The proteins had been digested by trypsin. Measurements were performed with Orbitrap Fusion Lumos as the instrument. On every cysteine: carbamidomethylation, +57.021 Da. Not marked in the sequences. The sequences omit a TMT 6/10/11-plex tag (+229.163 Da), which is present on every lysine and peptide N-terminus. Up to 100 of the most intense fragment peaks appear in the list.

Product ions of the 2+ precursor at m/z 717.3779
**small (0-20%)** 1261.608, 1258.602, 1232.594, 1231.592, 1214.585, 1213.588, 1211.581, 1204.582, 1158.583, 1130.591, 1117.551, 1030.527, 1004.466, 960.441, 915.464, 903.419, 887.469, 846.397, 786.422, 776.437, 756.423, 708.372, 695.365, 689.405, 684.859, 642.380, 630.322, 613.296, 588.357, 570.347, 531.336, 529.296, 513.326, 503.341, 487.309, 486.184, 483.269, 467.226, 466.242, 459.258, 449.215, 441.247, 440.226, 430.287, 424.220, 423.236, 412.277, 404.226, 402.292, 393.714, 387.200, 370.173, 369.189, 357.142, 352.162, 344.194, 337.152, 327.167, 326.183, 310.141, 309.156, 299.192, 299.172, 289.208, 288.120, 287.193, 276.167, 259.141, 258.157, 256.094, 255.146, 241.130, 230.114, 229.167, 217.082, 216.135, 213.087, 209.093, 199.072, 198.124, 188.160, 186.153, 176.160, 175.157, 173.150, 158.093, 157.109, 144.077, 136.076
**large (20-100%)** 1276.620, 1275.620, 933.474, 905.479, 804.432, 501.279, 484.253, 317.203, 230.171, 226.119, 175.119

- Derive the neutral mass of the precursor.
  The expression (m/z − 1.00728) × 2 evaluates to 1432.741 Da.

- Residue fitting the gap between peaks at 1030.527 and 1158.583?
  Here the gap is 128.056, a match for glutamine (Q) with its residue mass of 128.059.

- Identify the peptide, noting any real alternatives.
  SLTGESEPQTR
ID confidence: 0.99
Not ruled out: n/a

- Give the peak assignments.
  157.109  y1-H2O
158.093  y1-NH3
175.119  y1
198.124  int. PQ-CO
199.072  int. ES-H2O
217.082  int. ES
226.119  int. PQ
230.114  int. QT
230.171  tag ion
258.157  y2-H2O
259.141  y2-NH3
276.167  y2
288.120  int. TGE
289.208  a1
309.156  int. PQT-H2O
317.203  b1
327.167  int. PQT
387.200  y3-NH3
402.292  a2
404.226  y3
412.277  b2-H2O
430.287  b2
483.269  y4-H2O
484.253  y4-NH3
501.279  y4
503.341  a3
513.326  b3-H2O
531.336  b3
570.347  b4-H2O
588.357  b4
613.296  y5-NH3
630.322  y5
708.372  precursor-H2O++
776.437  a6
786.422  b6-H2O
804.432  b6
846.397  y7
903.419  y8
905.479  a7
915.464  b7-H2O
933.474  b7
1004.466  y9
1030.527  b8
1117.551  y10
1130.591  a9
1158.583  b9

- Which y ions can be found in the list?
  y1, y2, y3, y4, y5, y7, y8, y9 and y10.

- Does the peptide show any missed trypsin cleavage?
  No, none.